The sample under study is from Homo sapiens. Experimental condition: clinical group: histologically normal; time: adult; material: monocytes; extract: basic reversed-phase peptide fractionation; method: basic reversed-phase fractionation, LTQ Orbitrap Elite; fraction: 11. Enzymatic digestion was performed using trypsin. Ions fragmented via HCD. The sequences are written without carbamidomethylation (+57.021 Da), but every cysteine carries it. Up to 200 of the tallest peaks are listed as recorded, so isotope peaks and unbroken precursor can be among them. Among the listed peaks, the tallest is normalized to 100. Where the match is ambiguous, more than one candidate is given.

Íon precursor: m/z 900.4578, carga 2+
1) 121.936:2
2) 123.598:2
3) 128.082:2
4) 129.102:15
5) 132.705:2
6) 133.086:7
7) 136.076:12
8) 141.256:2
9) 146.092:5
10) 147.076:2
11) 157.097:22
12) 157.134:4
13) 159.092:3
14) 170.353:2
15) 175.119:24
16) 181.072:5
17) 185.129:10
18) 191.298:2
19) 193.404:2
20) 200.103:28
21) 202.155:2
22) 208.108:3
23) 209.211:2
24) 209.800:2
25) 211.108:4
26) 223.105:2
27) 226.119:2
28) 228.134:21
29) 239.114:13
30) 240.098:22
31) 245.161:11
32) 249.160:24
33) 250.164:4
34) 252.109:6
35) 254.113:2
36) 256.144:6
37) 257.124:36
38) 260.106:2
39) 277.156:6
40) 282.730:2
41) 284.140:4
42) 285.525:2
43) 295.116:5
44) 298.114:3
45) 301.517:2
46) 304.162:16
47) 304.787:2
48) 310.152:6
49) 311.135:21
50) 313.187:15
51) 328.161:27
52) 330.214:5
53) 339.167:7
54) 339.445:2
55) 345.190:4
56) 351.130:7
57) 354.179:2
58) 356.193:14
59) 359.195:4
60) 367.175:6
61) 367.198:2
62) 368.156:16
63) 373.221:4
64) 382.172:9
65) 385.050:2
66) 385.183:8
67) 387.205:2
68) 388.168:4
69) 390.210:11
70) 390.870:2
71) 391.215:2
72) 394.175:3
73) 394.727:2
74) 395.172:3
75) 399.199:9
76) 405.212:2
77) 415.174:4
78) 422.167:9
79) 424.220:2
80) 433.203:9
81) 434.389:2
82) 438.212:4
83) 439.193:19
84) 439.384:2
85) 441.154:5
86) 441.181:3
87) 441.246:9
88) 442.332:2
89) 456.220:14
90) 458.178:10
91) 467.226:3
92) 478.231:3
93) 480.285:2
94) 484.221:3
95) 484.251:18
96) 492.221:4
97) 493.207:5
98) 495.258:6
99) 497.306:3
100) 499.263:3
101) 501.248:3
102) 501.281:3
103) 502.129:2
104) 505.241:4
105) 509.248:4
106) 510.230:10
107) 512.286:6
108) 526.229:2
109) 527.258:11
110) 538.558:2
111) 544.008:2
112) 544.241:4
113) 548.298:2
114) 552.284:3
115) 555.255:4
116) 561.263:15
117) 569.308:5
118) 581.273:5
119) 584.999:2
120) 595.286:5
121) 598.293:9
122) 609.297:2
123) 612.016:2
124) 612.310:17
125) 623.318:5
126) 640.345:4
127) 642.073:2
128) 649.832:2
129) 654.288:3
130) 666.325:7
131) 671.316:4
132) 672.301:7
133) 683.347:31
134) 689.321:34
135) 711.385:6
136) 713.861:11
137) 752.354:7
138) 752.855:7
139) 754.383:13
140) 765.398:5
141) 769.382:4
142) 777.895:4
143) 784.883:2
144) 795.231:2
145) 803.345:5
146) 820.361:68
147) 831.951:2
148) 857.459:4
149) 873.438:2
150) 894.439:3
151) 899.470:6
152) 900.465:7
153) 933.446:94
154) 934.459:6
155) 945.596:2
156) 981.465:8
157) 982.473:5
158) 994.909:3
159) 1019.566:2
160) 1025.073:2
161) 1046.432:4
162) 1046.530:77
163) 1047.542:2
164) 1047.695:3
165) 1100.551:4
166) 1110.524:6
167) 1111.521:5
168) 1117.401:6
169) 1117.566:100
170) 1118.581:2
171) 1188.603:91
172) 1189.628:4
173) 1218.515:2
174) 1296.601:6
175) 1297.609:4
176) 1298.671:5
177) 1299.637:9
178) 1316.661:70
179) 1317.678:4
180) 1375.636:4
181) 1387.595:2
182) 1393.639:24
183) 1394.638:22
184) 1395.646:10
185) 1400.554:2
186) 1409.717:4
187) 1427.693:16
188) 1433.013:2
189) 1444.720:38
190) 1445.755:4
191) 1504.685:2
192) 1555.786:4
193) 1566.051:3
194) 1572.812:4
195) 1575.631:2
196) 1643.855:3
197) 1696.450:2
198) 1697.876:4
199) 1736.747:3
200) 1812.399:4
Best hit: [+43.0058]-LAQQQAALLMQQEER
ID confidence: high
Mods: carbamylation on the N-terminus | Chemical formula: C74H126N24O26S | Theoretical neutral mass: 1798.8996 Da | Bond coverage: 14 of 14 | Taxon: Homo sapiens | Measured neutral mass: 1798.901 Da
Identified fragments:
129.102 a1
157.097 b1
157.134 int AL-CO
175.119 y1
185.129 int AL
200.103 int AQ
228.134 b2
257.124 int QQ
260.106 int MQ
304.162 y2
328.161 int AQQ
339.167 b3-NH3
356.193 b3
385.183 int QQQ
388.168 int MQQ
399.199 int QQAA
433.203 y3
456.220 int AQQQ
467.226 y7++
484.251 b4
501.248 int LMQQ
544.241 y4-NH3
561.263 y4
595.286 b5-NH3
612.310 b5
649.832 y11-H2O++
666.325 b6-NH3
671.316 y5-H2O
672.301 y5-NH3
683.347 b6
689.321 y5
713.861 y12-H2O++
754.383 b7
777.895 y13-H2O++
820.361 y6
933.446 y7
1046.530 y8
1117.566 y9
1188.603 y10
1299.637 y11-NH3
1316.661 y11
1427.693 y12-NH3
1444.720 y12